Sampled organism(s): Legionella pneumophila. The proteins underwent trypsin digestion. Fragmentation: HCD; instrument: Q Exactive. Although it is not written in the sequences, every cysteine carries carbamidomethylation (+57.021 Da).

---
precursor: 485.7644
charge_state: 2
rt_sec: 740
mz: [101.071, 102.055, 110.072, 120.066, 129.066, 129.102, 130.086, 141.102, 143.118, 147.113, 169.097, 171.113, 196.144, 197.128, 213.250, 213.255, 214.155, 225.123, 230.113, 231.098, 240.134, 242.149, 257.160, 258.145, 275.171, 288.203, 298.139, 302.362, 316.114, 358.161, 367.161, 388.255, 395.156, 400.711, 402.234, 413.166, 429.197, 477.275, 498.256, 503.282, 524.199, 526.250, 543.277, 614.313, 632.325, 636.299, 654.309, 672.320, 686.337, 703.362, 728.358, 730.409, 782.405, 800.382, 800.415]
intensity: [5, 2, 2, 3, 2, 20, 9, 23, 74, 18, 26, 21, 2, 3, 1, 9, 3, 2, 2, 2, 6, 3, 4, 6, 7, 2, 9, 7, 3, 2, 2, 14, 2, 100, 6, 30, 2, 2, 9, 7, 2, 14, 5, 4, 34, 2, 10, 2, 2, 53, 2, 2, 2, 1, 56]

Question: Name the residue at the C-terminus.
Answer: Lysine [K].

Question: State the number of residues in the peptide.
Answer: Number of residues: 9.

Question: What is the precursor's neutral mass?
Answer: 969.514 Da, from (m/z − 1.00728) × 2.

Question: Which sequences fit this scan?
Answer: AVPAEDIQK
Conf.: 0.99

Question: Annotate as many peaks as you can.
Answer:
101.071 Q immonium
102.055 E immonium
129.102 y1-H2O
130.086 y1-NH3
141.102 PA-CO internal
143.118 a2
147.113 y1
169.097 PA internal
171.113 b2
197.128 VP internal
214.155 IQ-CO internal
242.149 IQ internal
257.160 y2-H2O
258.145 y2-NH3
275.171 y2
298.139 PAE internal
316.114 AED internal
358.161 EDI internal
388.255 y3
400.711 y7++
413.166 PAED internal
429.197 AEDI internal
503.282 y4
526.250 PAEDI internal
614.313 y5-H2O
632.325 y5
654.309 PAEDIQ internal
686.337 y6-NH3
703.362 y6
782.405 y7-H2O
800.415 y7

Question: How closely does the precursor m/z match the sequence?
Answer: Calculated m/z 485.7638 implies an error of +1.2 ppm.

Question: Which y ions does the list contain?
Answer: y1, y2, y3, y4, y5, y6 and y7.

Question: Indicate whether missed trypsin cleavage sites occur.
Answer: Missed cleavages: none.

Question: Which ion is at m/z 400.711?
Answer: m/z 400.711 is identified as y7++, representing the last 7 residues (PAEDIQK), charge 2+.